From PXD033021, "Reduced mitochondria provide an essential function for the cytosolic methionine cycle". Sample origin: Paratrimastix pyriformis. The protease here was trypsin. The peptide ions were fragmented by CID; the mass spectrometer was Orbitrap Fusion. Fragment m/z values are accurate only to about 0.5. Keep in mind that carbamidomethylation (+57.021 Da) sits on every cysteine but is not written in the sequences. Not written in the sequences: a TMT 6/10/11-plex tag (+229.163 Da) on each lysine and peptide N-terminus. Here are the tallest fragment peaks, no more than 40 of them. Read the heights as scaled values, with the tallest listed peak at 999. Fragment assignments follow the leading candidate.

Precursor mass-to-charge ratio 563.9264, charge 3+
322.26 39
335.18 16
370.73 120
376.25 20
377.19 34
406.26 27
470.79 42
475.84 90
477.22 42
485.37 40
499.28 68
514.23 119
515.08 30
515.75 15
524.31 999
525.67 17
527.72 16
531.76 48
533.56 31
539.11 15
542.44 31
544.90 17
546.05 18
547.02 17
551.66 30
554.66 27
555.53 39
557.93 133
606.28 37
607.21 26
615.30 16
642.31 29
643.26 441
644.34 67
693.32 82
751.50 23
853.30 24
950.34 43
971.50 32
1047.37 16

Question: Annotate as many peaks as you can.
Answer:
406.26,y3
477.22,y4
606.28,y5
693.32,y6
853.30,y7
950.34,y8
475.84,y8^2
1047.37,y9
524.31,y9^2
377.19,b1
514.23,b2
322.26,b3^2
370.73,b4^2
499.28,b6^2
643.26,b3 or b9^2
557.93,p-H2O^3
515.08,b2 isotope

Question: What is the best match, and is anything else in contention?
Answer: FHEPPCSEAACR
Certainty: 99%

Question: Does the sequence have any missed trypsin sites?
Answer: No missed sites.

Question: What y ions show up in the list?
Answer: y3, y4, y5, y6, y7, y8 and y9.

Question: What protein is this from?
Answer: Ion-transporting P-type ATPase (PAPYR_2775, A0ABQ8UP26), residues 185 to 196.